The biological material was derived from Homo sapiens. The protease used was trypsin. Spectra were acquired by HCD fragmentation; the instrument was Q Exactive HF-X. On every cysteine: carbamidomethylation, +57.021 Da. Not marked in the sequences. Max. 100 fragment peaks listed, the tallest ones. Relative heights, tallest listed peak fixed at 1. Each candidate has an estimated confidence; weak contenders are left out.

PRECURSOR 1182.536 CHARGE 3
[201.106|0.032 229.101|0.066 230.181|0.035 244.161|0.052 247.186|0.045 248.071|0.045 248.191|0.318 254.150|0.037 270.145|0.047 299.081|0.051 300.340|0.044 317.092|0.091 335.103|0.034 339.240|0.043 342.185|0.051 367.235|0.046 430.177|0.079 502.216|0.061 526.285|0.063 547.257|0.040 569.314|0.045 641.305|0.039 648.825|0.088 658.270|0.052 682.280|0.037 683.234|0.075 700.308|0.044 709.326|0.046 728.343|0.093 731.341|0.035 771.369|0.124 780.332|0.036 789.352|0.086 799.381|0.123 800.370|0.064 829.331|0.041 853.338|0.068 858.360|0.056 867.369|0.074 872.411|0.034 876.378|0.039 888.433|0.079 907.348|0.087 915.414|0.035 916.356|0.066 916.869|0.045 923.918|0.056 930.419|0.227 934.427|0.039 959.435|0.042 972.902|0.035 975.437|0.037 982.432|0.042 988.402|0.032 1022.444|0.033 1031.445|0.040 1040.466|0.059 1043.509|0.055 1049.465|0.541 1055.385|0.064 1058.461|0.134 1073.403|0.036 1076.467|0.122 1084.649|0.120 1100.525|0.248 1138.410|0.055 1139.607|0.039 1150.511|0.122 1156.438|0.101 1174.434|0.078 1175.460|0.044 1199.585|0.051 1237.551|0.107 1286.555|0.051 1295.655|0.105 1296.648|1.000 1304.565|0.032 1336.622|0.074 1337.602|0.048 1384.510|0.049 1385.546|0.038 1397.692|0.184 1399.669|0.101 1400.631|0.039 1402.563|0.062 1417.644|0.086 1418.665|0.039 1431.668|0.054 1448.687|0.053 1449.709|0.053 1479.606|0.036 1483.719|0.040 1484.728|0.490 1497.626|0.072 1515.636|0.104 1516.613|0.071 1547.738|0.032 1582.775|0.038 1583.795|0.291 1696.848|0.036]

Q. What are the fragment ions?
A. 201.106 [internal PM-CO]; 229.101 [internal PM]; 230.181 [y2-H2O]; 244.161 [b2-H2O]; 248.071 [internal CS]; 248.191 [y2]; 254.150 [internal PVG]; 317.092 [internal CSS-H2O]; 335.103 [internal CSS]; 342.185 [internal PMI]; 367.235 [internal PVGI]; 502.216 [internal PMIC]; 526.285 [y4]; 569.314 [internal PVGIMA]; 641.305 [y5]; 648.825 [y12++]; 682.280 [b6-H2O]; 709.326 [b13-H3PO4++]; 728.343 [y6]; 731.341 [b7-H3PO4]; 789.352 [b14-H3PO4++]; 799.381 [y7]; 829.331 [b7]; 876.378 [b16-H3PO4++]; 916.356 [b16-H2O++]; 930.419 [y8]; 972.902 [b17-H2O++]; 975.437 [b9-H3PO4]; 1022.444 [b18-H2O++]; 1031.445 [b18++]; 1043.509 [y9]; 1055.385 [b9-H2O]; 1073.403 [b9]; 1076.467 [b10-H3PO4]; 1100.525 [y10]; 1156.438 [b10-H2O]; 1174.434 [b10]; 1199.585 [y11]; 1296.648 [y12]; 1304.565 [b12-H3PO4]; 1384.510 [b12-H2O]; 1397.692 [y13]; 1400.631 [b26-H2O++]; 1402.563 [b12]; 1417.644 [b13-H3PO4]; 1484.728 [y14]; 1497.626 [b13-H2O]; 1515.636 [b13]; 1583.795 [y15]

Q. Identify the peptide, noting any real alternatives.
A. EK(+4)S(ph)VGDEEDTPMICSSIVSTPVGIMASDYDPK(+4)
Match confidence: almost certain, 99%
Alternative assignments: none in contention

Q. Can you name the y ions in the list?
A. y2, y4, y5, y6, y7, y8, y9, y10, y11, y12, y13, y14 and y15.

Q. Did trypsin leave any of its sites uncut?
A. No missed sites.